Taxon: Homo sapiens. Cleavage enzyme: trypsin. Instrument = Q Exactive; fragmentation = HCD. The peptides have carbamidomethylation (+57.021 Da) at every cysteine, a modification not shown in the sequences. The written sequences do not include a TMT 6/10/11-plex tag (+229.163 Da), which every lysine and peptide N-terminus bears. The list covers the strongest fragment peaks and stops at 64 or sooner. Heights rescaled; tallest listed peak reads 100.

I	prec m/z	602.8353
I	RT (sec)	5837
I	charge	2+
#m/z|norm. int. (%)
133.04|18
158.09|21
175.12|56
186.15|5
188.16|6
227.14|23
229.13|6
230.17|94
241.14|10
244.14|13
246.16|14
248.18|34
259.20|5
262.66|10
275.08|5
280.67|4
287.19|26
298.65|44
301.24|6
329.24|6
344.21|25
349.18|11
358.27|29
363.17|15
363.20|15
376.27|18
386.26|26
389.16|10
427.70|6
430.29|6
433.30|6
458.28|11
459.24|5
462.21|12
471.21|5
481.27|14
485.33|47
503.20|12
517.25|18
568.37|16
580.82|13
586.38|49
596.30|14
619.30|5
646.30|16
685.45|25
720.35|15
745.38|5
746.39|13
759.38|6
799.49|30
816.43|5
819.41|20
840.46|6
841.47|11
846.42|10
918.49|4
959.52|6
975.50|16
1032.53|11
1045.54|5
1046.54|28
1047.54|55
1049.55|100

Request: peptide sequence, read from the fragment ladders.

The precursor has m/z 602.8353 and charge 2+, which gives a neutral mass of 1203.656 Da.

y series, read from the C-terminus, starting from water plus a proton (19.018):
y1 175.12: +156.10 = R
y2 246.16: +71.04 = A
y? 619.30: +373.14 = a gap that this step does not resolve
y? 720.35: +101.05 = T
y? 819.41: +99.06 = V
y? 918.49: +99.08 = V
Subtracting the last y ion from MH+: 286.17 = G with the terminal +229.16

b-ion ladder, read starting at the N-terminus, from a single proton (1.007):
b1 287.19: +286.18 = G with the terminal +229.16
b2 386.26: +99.07 = V
b3 485.33: +99.07 = V
b4 586.38: +101.05 = T
b5 685.45: +99.07 = V
b6 799.49: +114.04 = N
b7 959.52: +160.03 = C(+57.02)
The whole peptide (MH+ - H2O) lies 227.13 above the last b ion, matching maybe A + R, or L/I + N, or Q + V; order not shown

GVVTVNCAR matches; calculated mass 1203.660 Da.

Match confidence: 0.99
Fragment assignments: y1 = 175.12 | y2 = 246.16 | y5 = 619.30 | y6 = 720.35 | y7 = 819.41 | y8 = 918.49 | b1 = 287.19 | b2 = 386.26 | b3 = 485.33 | b4 = 586.38 | b5 = 685.45 | b6 = 799.49 | b7 = 959.52 | y1-NH3 = 158.09 | y2-NH3 = 229.13 | y3-NH3 = 389.16 | y4-NH3 = 503.20 | b4-H2O = 568.37 | a1 = 259.20 | a2 = 358.27 | imm. C(cam) = 133.04 | cleaved tag = 230.17